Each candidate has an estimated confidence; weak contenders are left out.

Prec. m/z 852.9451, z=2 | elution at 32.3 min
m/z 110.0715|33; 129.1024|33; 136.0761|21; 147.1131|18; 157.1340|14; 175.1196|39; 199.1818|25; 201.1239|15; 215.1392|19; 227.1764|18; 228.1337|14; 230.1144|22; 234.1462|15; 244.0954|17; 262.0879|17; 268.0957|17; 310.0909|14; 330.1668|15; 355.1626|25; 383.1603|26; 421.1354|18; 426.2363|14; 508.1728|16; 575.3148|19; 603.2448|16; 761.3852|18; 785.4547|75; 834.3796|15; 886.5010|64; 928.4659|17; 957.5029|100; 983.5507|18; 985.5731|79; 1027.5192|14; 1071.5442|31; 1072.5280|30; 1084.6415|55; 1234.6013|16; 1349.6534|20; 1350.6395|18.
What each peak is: y1 at 147.1131, y6 at 575.3148, y8 at 785.4547, y9 at 886.5010, y10 at 985.5731, y11 at 1084.6415, b4 at 421.1354, b5 at 508.1728, y1-H2O at 129.1024, y2-NH3 at 201.1239, b6-H2O at 603.2448, int(PISQ) at 426.2363
Proposed peptide: TGM[Oxidation]DSLVVTPISQAAAK, secure, 99%
Chemical formula: C72H125N19O26S | Mass error: -0.4 ppm | Intensity explained: 39% | Backbone bonds with an ion: 8 of 16 | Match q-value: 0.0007 | From protein: ATP-dependent RNA helicase DHX8 (pea, A1Z9L3) | Position in protein: 890-906 | Measured neutral mass: 1703.876 Da | Order not fixed by the main ion series: T1-D4, P10-I11, S12-A16

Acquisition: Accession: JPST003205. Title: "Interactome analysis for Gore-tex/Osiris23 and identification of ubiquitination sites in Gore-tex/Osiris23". Source species: Drosophila melanogaster. Enzymatic digestion was performed using trypsin.